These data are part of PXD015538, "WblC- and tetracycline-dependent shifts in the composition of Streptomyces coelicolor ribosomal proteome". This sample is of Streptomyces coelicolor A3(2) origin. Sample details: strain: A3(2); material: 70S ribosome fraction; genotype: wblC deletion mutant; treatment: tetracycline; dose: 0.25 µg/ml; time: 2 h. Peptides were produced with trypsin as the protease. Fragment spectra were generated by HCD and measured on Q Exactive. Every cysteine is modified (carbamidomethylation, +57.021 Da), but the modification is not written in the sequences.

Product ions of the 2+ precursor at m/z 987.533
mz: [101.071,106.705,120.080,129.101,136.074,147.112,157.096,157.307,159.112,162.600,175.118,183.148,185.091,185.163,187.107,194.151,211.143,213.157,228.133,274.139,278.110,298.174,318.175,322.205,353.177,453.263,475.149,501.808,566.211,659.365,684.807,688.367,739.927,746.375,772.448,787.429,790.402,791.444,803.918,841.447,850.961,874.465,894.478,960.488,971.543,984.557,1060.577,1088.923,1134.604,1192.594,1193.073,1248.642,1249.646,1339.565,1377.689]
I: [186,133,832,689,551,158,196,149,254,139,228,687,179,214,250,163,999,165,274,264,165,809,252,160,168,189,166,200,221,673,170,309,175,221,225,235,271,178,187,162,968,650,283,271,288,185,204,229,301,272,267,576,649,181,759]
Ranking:
#1 SVSPLIENFLSVVRDGGGK	confident
PTMs: none | Calculated monoisotopic mass: 1973.0582 Da | Share of listed intensity explained: 47% | Bond coverage: 10 of 18 | Source protein: Small ribosomal subunit protein bS6 (rpsF, Q9X8U2)
Interpreted peaks: 850.961 y16++, 120.080 imm F, 298.174 SPL internal, 1377.689 y13, 129.101 y1-H2O, 874.465 y9, 1249.646 y12 isotope, 1248.642 y12, 688.367 y7, 1134.604 y11, 894.478 y17++, 274.139 b3, 159.112 a2, 318.175 y4, 187.107 b2, 787.429 y8, 353.177 b4-H2O, 147.112 y1